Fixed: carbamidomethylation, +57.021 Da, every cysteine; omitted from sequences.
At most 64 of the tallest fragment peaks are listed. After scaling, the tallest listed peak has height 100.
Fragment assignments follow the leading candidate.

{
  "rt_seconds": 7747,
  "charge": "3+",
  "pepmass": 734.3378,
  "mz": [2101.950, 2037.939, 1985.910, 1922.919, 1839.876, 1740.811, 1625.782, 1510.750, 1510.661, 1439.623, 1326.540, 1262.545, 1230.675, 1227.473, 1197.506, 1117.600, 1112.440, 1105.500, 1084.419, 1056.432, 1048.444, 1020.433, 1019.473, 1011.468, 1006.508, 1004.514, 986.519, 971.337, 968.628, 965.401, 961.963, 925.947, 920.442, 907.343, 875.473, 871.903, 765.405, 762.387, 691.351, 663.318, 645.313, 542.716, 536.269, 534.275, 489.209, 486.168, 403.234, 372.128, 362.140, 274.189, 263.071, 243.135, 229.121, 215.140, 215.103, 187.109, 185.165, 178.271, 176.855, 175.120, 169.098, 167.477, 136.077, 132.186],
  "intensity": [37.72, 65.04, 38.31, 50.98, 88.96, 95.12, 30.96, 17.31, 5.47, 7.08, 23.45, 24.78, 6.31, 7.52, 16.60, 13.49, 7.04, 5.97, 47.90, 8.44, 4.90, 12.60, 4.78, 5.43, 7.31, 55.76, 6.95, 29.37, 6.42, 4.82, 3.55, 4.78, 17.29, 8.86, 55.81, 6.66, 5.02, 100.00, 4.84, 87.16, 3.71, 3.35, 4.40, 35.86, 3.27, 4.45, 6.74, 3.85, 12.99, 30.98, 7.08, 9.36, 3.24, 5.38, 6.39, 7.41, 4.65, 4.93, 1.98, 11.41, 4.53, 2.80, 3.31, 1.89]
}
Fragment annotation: y1 +R 175.120, y2 +V 274.189, y3 +E 403.234, y4 +M 534.275, y5 +E 663.318, y6 +V 762.387, y7 +L 875.473, y8 +E 1004.514, y9 +L 1117.600, y10 +L 1230.675, y11++ +E(+21.98) 691.351, y12 +E 1510.750, y13 +D 1625.782, y14 +D 1740.811, y15 +V 1839.876, y15++ 920.442, y17 +DM(+15.99) 2101.950, b2 +VD 215.103, b3 +M(+15.99) 362.140, b8 971.337, b9 +L 1084.419, b10 +L 1197.506, b11 +E 1326.540, b12 +L 1439.623, y5-H2O 645.313, y16-CH4SO 1922.919, y17-CH4SO 2037.939, b11-CH4SO 1262.545, a2 187.109, int(LE-CO) 215.140, int(VE) 229.121, int(LE) 243.135, int(DM(+15.99)) 263.071
Candidate sequences:
  VDM(+15.99)VDDEELLELVEMEVR plus a sodium ion in place of a proton (+21.982 Da), site not determined (90%)
Source protein: Elongation factor Tu (tuf, P64028)

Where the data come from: The sample originates from Staphylococcus aureus. The protein sample was treated with trypsin for digestion. Instrument = Orbitrap Fusion Lumos.